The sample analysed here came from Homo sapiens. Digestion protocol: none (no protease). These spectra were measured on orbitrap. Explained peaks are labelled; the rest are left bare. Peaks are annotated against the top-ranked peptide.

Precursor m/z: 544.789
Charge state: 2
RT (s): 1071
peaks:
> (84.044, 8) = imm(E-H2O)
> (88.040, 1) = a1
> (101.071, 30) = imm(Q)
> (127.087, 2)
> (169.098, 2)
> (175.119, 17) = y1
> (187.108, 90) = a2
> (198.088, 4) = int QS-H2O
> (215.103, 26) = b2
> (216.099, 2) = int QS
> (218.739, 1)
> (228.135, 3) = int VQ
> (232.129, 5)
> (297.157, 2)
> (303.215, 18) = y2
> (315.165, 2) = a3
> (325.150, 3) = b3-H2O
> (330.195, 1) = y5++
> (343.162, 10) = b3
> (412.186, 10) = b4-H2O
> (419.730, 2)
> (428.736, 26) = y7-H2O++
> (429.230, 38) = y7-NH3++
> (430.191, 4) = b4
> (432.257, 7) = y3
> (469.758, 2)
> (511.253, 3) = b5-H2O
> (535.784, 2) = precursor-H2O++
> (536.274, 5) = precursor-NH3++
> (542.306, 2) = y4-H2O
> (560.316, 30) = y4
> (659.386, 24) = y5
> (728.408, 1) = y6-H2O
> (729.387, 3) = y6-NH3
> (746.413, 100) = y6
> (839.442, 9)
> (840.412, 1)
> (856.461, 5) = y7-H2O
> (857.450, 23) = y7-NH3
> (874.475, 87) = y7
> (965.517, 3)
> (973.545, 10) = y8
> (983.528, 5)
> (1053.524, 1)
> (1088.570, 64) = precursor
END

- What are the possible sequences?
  {"DVQSVQEKR": "secure, 99%"}

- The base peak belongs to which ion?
  m/z 746.413 is labelled y6, which refers to the last 6 residues (SVQEKR), charge 1+.

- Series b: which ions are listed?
  b2, b3 and b4.

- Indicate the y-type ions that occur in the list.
  y1, y2, y3, y4, y5, y6, y7 and y8.

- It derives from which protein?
  Small VCP/p97-interacting protein (SVIP, Q8NHG7), residues 43 to 51.